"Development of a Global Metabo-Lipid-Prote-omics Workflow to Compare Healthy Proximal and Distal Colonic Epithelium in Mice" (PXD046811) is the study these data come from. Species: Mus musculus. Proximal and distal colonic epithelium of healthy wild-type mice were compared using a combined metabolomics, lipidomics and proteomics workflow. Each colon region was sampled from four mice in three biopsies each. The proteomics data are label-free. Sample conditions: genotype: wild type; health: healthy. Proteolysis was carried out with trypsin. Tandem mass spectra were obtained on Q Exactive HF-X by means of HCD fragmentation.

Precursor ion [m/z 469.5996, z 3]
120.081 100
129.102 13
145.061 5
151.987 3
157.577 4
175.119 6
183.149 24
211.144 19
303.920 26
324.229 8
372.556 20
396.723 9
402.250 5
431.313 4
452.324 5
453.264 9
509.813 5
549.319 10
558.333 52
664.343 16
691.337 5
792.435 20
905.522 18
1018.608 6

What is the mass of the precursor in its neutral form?
1405.777 Da, where the mass equals 3 times (m/z − 1.00728).

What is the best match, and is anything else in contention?
SGFPLLKDFVQR (0.99)

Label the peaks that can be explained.
imm(F) 120.081
y9++ 558.333
int(PL-CO) 183.149
y9+++ 372.556
y6+ 792.435
int(PL) 211.144
y7+ 905.522
y5+ 664.343
y4+ 549.319
y6++ 396.723
y7++ 453.264
int(PLL) 324.229
y8+ 1018.608
y1+ 175.119
y3+ 402.250
b2+ 145.061
int(PLLK) 452.324